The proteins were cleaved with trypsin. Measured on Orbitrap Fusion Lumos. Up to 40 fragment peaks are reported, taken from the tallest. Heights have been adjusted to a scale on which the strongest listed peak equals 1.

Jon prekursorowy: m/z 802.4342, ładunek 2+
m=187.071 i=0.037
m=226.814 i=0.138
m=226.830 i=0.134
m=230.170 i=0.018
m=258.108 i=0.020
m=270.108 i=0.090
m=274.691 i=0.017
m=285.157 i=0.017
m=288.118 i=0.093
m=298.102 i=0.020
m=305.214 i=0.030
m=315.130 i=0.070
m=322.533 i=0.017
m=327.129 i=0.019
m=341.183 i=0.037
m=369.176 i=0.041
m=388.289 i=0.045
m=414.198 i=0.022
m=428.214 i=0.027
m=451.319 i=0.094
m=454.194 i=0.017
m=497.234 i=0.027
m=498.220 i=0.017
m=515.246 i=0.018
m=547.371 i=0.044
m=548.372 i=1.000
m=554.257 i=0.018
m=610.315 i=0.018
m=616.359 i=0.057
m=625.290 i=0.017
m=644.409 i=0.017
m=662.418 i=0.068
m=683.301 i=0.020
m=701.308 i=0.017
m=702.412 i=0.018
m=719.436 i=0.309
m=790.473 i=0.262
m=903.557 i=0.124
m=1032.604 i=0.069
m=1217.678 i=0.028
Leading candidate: GETVGQELAGNPK(+304.21)
Certainty: 0.95
Next best: none found
Modified residues: a TMTpro tag on K13 | Elemental formula: C62[13C]7H115N17[15N]2O24 | Theoretical neutral mass: 1602.8538 Da | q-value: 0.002
Assignments:
187.071  b2+
258.108  QE internal
270.108  b3-H2O+
285.157  VGQ internal
288.118  b3+
305.214  tag ion
315.130  GQE internal
369.176  b4-H2O+
414.198  VGQE internal
428.214  GQEL internal
451.319  y1+
548.372  y2+
554.257  b6-H2O+
662.418  y3+
683.301  b7-H2O+
701.308  b7+
702.412  y4-NH3+
719.436  y4+
790.473  y5+
903.557  y6+
1032.604  y7+
1217.678  y9+